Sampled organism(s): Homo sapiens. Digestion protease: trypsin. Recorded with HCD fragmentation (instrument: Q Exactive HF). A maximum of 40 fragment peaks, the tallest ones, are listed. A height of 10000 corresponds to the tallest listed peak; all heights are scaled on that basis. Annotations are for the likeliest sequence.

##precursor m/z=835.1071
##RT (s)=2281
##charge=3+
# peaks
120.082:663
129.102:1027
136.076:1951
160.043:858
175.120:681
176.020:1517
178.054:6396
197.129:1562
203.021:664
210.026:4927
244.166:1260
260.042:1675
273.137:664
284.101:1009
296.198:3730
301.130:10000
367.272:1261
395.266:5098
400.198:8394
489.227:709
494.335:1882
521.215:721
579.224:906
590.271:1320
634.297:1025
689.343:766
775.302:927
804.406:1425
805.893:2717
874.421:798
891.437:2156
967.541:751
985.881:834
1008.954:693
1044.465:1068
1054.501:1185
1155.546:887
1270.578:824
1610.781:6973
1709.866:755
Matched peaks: immonium Y (136.076) | y1 (175.120) | a2 (273.137) | internal VPV (296.198) | b2 (301.130) | internal VPVV (395.266) | b3 (400.198) | internal PVVVV (494.335) | y15 2+ (805.893) | y8 (967.541) | y15 (1610.781) | y16 (1709.866)
Matches:
1. YHVPVVVVPEGSASDTHEQAILR | 90%
Modified residues: none; Chemical formula: C111H175N31O35; Calculated mass: 2502.2867 Da; Intensity explained: 53%; Bond coverage: 6 of 22; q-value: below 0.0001; Protein match: Dolichyl-diphosphooligosaccharide--protein glycosyltransferase subunit 2 (RPN2, P04844); Species: Homo sapiens; Measured neutral mass: 2502.299 Da; Residues whose order the peaks leave open: Y1-H2, P4-V7, P9-D15, T16-L22